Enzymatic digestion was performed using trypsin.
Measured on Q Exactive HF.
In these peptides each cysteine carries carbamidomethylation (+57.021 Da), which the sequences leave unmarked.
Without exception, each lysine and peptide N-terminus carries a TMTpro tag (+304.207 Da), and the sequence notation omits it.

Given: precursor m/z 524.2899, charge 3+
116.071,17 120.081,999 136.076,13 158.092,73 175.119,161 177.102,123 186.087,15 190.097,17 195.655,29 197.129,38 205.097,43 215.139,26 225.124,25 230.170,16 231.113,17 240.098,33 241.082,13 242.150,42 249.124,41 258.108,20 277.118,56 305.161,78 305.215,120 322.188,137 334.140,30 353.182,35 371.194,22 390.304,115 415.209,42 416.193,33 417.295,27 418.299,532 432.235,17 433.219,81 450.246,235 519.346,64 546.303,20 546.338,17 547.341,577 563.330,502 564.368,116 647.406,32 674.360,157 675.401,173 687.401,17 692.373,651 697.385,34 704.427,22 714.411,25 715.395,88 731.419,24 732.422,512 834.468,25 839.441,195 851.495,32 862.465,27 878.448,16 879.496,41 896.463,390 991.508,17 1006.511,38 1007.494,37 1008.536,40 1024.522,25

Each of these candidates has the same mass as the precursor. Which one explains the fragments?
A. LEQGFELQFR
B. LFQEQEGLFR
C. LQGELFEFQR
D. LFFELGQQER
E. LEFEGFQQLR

Answer: A

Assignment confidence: 0.99
Fragment matches: 120.081 imm. F | 692.373 y5 | 547.341 b2 | 418.299 b1 | 732.422 b4 | 563.330 y4 | 896.463 y7 | 450.246 y3 | 839.441 y6 | 675.401 b3 | 175.119 y1 | 674.360 y5-H2O | 322.188 y2 | 177.102 GF-CO internal | 305.215 cleaved tag | 390.304 a1 | 715.395 b4-NH3 | 433.219 y3-NH3 | 305.161 y2-NH3 | 158.092 y1-NH3 | 519.346 a2 | 277.118 FE internal | 205.097 GF internal | 242.150 LQ internal | 249.124 FE-CO internal | 879.496 b5 | 1008.536 b6 | 1006.511 y8-H2O | 1007.494 y8-NH3 | 353.182 ELQ-H2O internal | 240.098 EQ-H2O internal | 647.406 a3 | 851.495 a5 | 334.140 GFE internal | 862.465 b5-NH3 | 714.411 b4-H2O | 1024.522 y8 | 704.427 a4 | 371.194 ELQ internal | 258.108 EQ internal | 546.303 y4-NH3 | 432.235 y3-H2O | 991.508 b6-NH3 | 878.448 y7-H2O | 186.087 QG internal